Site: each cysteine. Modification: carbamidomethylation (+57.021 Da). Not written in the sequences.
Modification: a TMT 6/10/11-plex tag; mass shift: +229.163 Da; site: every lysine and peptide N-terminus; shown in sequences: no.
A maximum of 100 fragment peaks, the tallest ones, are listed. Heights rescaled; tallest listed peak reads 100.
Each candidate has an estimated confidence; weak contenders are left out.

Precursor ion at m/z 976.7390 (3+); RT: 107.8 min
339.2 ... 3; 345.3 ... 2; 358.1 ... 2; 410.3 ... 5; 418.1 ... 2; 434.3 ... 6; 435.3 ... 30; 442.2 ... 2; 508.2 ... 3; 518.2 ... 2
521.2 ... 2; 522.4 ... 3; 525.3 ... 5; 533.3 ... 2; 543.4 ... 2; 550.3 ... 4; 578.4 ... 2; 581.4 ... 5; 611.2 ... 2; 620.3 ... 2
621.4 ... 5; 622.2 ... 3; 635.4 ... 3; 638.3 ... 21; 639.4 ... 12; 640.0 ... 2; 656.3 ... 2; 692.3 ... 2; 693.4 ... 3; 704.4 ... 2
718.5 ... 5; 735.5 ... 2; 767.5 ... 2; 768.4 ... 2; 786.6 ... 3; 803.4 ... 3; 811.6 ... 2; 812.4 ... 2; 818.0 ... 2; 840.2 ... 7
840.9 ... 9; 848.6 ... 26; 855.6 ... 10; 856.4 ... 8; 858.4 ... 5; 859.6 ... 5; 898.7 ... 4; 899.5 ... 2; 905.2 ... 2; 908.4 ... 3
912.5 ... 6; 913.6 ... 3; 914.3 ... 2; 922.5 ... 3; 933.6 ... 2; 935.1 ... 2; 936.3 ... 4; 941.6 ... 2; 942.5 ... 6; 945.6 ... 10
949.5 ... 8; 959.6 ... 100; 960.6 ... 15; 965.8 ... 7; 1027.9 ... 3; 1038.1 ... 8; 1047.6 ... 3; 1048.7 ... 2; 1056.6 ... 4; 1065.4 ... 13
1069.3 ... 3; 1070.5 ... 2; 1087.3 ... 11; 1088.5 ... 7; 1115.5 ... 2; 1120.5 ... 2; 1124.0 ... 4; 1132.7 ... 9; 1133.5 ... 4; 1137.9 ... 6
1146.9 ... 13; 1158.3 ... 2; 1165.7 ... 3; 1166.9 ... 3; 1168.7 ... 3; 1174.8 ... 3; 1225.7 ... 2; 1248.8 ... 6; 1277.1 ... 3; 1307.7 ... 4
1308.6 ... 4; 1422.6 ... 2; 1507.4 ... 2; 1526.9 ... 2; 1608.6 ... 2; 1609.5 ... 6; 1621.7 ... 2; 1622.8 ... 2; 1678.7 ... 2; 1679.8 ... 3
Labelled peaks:
358.1	b2
434.3	y4
578.4	b4
581.4	y5
620.3	y6-H2O
635.4	b5
638.3	y6
855.6	b7
858.4	y8
912.5	b8
913.6	b8+i
1087.3	y10
1088.5	y10+i
1132.7	b10
1133.5	b10+i
1307.7	y12
1308.6	y12+i
1621.7	b14
1622.8	b14+i
1678.7	b15
Possible peptides:
1. GAYGGGYGGYD(-18.01)DYNGYNDGYGFGSDR	45%
2. GAYGGGYGGYDD(-18.01)YNGYNDGYGFGSDR	45%
The site of the modification is ambiguous.
Protein: Heterogeneous nuclear ribonucleoprotein H (HNRNPH1, P31943) | Species: Homo sapiens | Precursor neutral mass: 2927.195 Da

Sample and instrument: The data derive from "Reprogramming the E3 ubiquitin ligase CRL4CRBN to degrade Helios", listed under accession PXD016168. Organism: Homo sapiens. Recorded for this sample: run type: fraction series; strain: Jurkat; material: cells; health: T-cell acute lymphoblastic leukemia cell line; time: 4 hours; tmt channels: vehicle (DMSO) x3, ALV1 1 µM, ALV2 1 µM; fraction: 12. Proteins were subjected to digestion with trypsin. Peptides were fragmented with CID and the spectra were recorded on Orbitrap Fusion Lumos. Fragment tolerance: 0.5 m/z.